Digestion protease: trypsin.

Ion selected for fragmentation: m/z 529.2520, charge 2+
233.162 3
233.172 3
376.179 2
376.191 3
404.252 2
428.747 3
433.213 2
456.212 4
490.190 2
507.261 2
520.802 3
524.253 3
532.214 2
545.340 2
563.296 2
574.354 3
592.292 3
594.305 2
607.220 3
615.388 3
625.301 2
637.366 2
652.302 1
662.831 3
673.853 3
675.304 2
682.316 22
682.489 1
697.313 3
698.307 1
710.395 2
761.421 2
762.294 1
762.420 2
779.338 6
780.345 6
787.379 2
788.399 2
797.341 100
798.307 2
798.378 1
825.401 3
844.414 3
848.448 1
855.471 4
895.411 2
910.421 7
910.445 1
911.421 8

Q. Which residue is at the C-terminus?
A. Arginine [R].

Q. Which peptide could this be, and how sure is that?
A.
  FIDGTDSFR [0.99]

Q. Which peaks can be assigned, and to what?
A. {"b(3)": 376.191, "b(4)": 433.213, "y(4)": 524.253, "y(5)": 625.301, "y(6)": 682.316, "y(7)-H2O": 779.338, "y(8)": 910.445}